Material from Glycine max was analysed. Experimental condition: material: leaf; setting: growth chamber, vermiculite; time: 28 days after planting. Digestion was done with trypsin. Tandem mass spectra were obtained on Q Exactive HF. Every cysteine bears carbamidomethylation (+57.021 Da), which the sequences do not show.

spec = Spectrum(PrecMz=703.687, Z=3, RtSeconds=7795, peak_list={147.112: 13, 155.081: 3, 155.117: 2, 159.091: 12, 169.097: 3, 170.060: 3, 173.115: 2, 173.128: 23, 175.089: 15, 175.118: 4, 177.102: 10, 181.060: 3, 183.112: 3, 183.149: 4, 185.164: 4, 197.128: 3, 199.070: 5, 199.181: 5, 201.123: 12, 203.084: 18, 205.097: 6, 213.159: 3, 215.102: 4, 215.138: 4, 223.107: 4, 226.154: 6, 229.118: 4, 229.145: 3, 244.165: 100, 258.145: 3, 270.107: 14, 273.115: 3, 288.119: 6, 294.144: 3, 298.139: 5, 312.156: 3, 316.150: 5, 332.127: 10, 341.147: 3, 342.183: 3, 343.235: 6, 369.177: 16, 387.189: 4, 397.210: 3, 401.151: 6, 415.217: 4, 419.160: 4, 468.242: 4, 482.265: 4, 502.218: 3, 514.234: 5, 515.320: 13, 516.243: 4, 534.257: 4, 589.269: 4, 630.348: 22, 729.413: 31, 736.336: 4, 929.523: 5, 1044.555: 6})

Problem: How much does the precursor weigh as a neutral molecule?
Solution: Neutral mass = 3 × (m/z − 1.00728) = 2108.039 Da.

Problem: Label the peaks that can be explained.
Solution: 147.112 y1+, 244.165 y2+, 343.235 y3+, 515.320 y5+, 630.348 y6+, 729.413 y7+, 929.523 y9+, 1044.555 y10+, 203.084 b2+, 332.127 b3+, 419.160 b4+, 589.269 b6+, 736.336 b7+, 226.154 y2-H2O+, 401.151 b4-H2O+, 514.234 b5-H2O+, 175.089 a2+, 173.128 internal SI-CO, 177.102 internal GF-CO, 183.112 internal SI-H2O, 185.164 internal LV-CO, 197.128 internal VP, 201.123 internal SI, 205.097 internal GF, 213.159 internal LV, 215.102 internal VD, 229.118 internal LD, 258.145 internal SIG, 270.107 internal AES-H2O, 288.119 internal AES, 298.139 internal SLD-H2O, 316.150 internal SLD, 387.189 internal ESIG, 415.217 internal DSLV

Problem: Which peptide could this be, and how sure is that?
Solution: MAESIGFESLDSLVDATVPK
Certainty: 0.99

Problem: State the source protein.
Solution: Glycine cleavage system P protein (LOC100777528, I1MXB1), residues 111 to 130.

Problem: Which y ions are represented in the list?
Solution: y1, y2, y3, y5, y6, y7, y9 and y10.